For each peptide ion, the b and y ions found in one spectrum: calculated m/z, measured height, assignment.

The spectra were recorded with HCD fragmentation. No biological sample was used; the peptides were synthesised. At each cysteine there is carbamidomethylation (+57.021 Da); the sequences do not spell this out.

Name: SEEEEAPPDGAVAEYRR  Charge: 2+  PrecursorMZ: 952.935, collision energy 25
    175.119: 9 = y_1
    461.249: 13 = y_8²⁺
    475.167: 2 = b_4
    494.283: 7 = y_3
    604.210: 4 = b_5
    615.815: 31 = y_11²⁺
    651.333: 32 = y_12²⁺
    675.247: 29 = b_6
    715.855: 15 = y_13²⁺
    772.300: 2 = b_7
    780.376: 14 = y_14²⁺
    844.897: 31 = y_15²⁺
    921.490: 100 = y_8
    984.379: 31 = b_9
    1230.623: 5 = y_11
    1411.586: 5 = b_14
    1730.750: 3 = b_16

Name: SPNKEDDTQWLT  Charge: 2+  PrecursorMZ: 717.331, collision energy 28
    120.066: 4 = y_1
    185.092: 5 = b_2
    233.150: 29 = y_2
    419.229: 7 = y_3
    427.230: 9 = b_4
    444.191: 3 = b_8²⁺
    508.220: 22 = b_9²⁺
    556.273: 6 = b_5
    601.260: 56 = b_10²⁺
    657.802: 23 = b_11²⁺
    671.299: 7 = b_6
    786.326: 9 = b_7
    887.374: 11 = b_8
    1015.433: 100 = b_9
    1201.512: 43 = b_10
    1314.596: 2 = b_11

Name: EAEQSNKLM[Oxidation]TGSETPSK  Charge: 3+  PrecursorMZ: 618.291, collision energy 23
    201.087: 12 = b_2
    330.130: 9 = b_3
    331.198: 10 = y_3
    403.698: 13 = y_8²⁺
    432.245: 6 = y_4
    450.725: 3 = b_8²⁺
    458.188: 4 = b_4
    477.216: 17 = y_9²⁺
    524.242: 10 = b_9²⁺
    533.758: 7 = y_10²⁺
    545.220: 1 = b_5
    561.288: 6 = y_5
    574.766: 4 = b_10²⁺
    597.805: 12 = y_11²⁺
    648.320: 16 = y_6
    654.827: 33 = y_12²⁺
    698.343: 100 = y_13²⁺
    705.341: 29 = y_7
    762.372: 48 = y_14²⁺
    787.358: 3 = b_7
    806.389: 51 = y_8
    826.893: 39 = y_15²⁺
    862.412: 3 = y_16²⁺
    900.442: 4 = b_8
    953.424: 13 = y_9
    1047.478: 1 = b_9

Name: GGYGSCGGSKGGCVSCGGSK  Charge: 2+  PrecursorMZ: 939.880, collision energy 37
    147.113: 23 = y_1
    234.145: 32 = y_2
    278.114: 12 = b_3
    291.166: 28 = y_3
    335.135: 16 = b_4
    348.188: 49 = y_4
    422.167: 10 = b_5
    508.218: 56 = y_5
    595.250: 100 = y_6
    694.319: 21 = y_7
    729.300: 9 = y_15²⁺
    772.816: 14 = y_16²⁺
    801.327: 15 = y_17²⁺
    854.349: 9 = y_8
    911.368: 24 = b_10
    968.389: 93 = b_11
    1096.487: 22 = y_11
    1183.519: 14 = y_12
    1240.541: 12 = y_13
    1297.562: 42 = y_14
    1457.593: 12 = y_15

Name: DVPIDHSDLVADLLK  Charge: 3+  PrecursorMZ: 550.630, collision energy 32
    147.113: 15 = y_1
    187.144: 20 = y_3²⁺
    215.103: 19 = b_2
    260.197: 8 = y_2
    329.710: 1 = y_6²⁺
    373.281: 9 = y_3
    488.308: 6 = y_4
    555.811: 8 = y_10²⁺
    559.345: 28 = y_5
    613.325: 24 = y_11²⁺
    658.413: 15 = y_6
    669.867: 18 = y_12²⁺
    718.393: 100 = y_13²⁺
    771.497: 9 = y_7
    973.556: 14 = y_9
    1110.615: 5 = y_10
    1225.642: 8 = y_11

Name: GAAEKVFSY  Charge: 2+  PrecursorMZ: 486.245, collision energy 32
    129.066: 67 = b_2
    182.081: 100 = y_1
    200.103: 23 = b_3
    269.113: 66 = y_2
    329.146: 11 = b_4
    416.182: 5 = y_3
    422.216: 3 = y_7²⁺
    457.241: 6 = b_5
    556.309: 26 = b_6
    643.345: 44 = y_5
    703.377: 21 = b_7
    772.388: 38 = y_6
    790.409: 18 = b_8
    843.425: 40 = y_7

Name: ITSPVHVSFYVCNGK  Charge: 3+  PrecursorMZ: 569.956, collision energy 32
    147.113: 19 = y_1
    204.134: 22 = y_2
    215.139: 51 = b_2
    239.608: 2 = y_4²⁺
    318.177: 23 = y_3
    478.208: 48 = y_4
    577.276: 33 = y_5
    605.787: 76 = y_10²⁺
    655.322: 9 = y_11²⁺
    703.848: 68 = y_12²⁺
    740.340: 29 = y_6
    747.364: 90 = y_13²⁺
    797.888: 69 = y_14²⁺
    887.408: 21 = y_7
    974.440: 100 = y_8
    1073.508: 45 = y_9
    1210.567: 29 = y_10
    1309.636: 7 = y_11

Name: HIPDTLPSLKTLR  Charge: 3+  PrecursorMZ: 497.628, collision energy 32
    175.119: 4 = y_1
    251.150: 48 = b_2
    359.235: 2 = y_6²⁺
    389.251: 6 = y_3
    407.761: 25 = y_7²⁺
    463.230: 2 = b_4
    464.303: 2 = y_8²⁺
    514.827: 4 = y_9²⁺
    517.346: 10 = y_4
    564.278: 11 = b_5
    572.340: 3 = y_10²⁺
    620.867: 35 = y_11²⁺
    630.430: 7 = y_5
    677.362: 6 = b_6
    717.462: 14 = y_6
    814.515: 100 = y_7
    927.599: 5 = y_8
    1028.646: 6 = y_9
    1143.673: 5 = y_10

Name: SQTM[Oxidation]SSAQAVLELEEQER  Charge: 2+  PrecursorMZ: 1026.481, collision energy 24
    175.119: 31 = y_1
    216.098: 12 = b_2
    304.162: 10 = y_2
    317.146: 10 = b_3
    432.220: 100 = y_3
    464.181: 23 = b_4
    551.213: 10 = b_5
    561.263: 27 = y_4
    638.245: 18 = b_6
    690.305: 45 = y_5
    709.282: 41 = b_7
    751.378: 2 = y_13²⁺
    794.894: 1 = y_14²⁺
    803.389: 89 = y_6
    837.341: 16 = b_8
    868.412: 11 = y_15²⁺
    908.378: 23 = b_9
    918.936: 40 = y_16²⁺
    932.432: 61 = y_7
    982.965: 35 = y_17²⁺
    1007.446: 33 = b_10
    1045.516: 100 = y_8
    1120.530: 16 = b_11
    1144.584: 47 = y_9
    1215.622: 52 = y_10
    1249.573: 32 = b_12
    1343.680: 65 = y_11
    1362.657: 7 = b_13
    1414.717: 23 = y_12
    1491.700: 6 = b_14
    1501.749: 18 = y_13
    1588.781: 23 = y_14
    1620.742: 28 = b_15
    1735.817: 6 = y_15
    1748.801: 2 = b_16
    1836.864: 4 = y_16

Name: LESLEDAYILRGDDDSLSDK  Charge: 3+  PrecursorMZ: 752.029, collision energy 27
    147.113: 2 = y_1
    243.134: 31 = b_2
    262.140: 1 = y_2
    330.166: 10 = b_3
    349.172: 2 = y_3
    549.288: 4 = y_5
    554.249: 1 = y_10²⁺
    610.791: 2 = y_11²⁺
    664.315: 2 = y_6
    667.333: 3 = y_12²⁺
    748.865: 6 = y_13²⁺
    779.342: 1 = y_7
    784.384: 10 = y_14²⁺
    841.897: 19 = y_15²⁺
    906.418: 32 = y_16²⁺
    951.390: 2 = y_9
    962.960: 12 = y_17²⁺
    1006.476: 100 = y_18²⁺
    1070.998: 13 = y_19²⁺